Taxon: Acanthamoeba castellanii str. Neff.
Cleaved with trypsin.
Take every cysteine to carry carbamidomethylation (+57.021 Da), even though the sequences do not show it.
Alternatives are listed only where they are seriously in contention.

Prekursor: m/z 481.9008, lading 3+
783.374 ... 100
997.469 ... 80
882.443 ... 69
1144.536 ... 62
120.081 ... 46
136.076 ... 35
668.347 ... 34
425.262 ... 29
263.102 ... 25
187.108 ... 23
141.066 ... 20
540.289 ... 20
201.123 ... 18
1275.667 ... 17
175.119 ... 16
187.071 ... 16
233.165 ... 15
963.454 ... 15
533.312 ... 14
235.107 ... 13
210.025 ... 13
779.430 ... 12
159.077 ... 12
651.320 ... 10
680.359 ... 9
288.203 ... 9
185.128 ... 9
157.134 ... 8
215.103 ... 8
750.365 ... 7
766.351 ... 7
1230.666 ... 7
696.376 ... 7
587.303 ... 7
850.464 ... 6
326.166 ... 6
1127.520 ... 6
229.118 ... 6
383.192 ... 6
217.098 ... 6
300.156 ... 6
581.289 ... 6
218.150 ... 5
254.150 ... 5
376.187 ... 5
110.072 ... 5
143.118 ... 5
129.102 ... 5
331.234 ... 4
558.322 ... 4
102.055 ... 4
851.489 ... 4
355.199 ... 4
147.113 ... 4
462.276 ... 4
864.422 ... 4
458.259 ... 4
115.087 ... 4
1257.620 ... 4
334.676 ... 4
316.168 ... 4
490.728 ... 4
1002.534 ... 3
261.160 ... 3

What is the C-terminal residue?
R, that is, arginine.

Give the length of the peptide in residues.
A total of 12 residues.

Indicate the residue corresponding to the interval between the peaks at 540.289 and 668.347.
A gap of 128.058 fits glutamine (Q), residue mass 128.059.

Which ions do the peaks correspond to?
mz,ion
783.37,y6
997.47,y8
882.44,y7
1144.54,y9
120.08,imm F
668.35,y5
425.26,y3
263.10,int FD
187.11,int DV-CO
540.29,y4
201.12,int DI-CO
175.12,y1
187.07,b2
233.17,int IF-CO
235.11,int FD-CO
159.08,a2
651.32,y5-NH3
288.20,y2
215.10,int DV
766.35,y6-NH3
326.17,y5-NH3^2
1127.52,y9-NH3
229.12,int DI
300.16,b3
376.19,int DIF
110.07,imm H
1257.62,y10
334.68,y5^2
490.73,y8-NH3^2
261.16,int IF

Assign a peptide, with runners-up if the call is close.
ADIFDVDQDHLR
Estimated confidence: 99%
Could also be: none close